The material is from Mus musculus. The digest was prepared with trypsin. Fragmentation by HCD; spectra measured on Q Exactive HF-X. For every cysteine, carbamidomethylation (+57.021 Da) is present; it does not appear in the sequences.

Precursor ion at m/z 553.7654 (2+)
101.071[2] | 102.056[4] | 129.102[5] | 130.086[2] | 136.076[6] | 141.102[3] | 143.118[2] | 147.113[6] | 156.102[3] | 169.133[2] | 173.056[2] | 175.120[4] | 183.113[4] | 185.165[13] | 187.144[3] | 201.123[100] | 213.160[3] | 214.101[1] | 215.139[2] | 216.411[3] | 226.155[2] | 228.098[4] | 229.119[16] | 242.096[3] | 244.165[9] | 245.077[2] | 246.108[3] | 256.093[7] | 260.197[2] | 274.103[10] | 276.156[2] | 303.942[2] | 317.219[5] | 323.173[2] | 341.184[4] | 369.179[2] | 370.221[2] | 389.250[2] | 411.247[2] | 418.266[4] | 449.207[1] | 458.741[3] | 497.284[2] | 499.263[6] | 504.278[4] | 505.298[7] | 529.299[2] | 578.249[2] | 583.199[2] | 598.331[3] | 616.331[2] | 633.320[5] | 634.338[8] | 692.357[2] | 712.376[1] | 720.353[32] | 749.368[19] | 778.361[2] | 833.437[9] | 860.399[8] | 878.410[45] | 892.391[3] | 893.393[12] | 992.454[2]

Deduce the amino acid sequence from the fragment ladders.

Precursor record: m/z 553.7654 | charge 2+ | neutral mass 1105.516 Da.

y ions in order from the C-terminus, measured from water plus a proton (19.018):
y1 147.113: +128.095 = K
y2 260.197: +113.084 = L/I
y3 317.219: +57.022 = G
y4 418.266: +101.047 = T
y5 505.298: +87.032 = S
y6 634.338: +129.040 = E
y7 749.368: +115.030 = D
y8 878.410: +129.042 = E
Subtract the last y ion from the whole peptide (MH+): 228.11 = possibly D + L/I, or E + V

What the steps support is <228.11>EDESTGLK; they leave the rest open. Read L as L or I.

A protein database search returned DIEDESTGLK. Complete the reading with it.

- DI: calculated 228.111, observed 228.11
Its calculated mass is 1105.514 Da, and the precursor gives 1105.516.

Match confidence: high, 99%
Ion assignments: {"147.113": "y1", "260.197": "y2", "317.219": "y3", "418.266": "y4", "505.298": "y5", "634.338": "y6", "749.368": "y7", "878.410": "y8", "229.119": "b2", "129.102": "y1-H2O", "130.086": "y1-NH3", "616.331": "y6-H2O", "860.399": "y8-H2O", "201.123": "a2", "228.098": "internal STG-H2O", "245.077": "internal ED", "246.108": "internal STG", "102.056": "imm(E)"}
Probable second peptide in the scan: RAAAEVNQEYGLDPK (3+, m/z 554.28): y2 244.165, b4 370.221, b5 499.263, y5 529.299, b6 598.331, y6 692.357, b7 712.376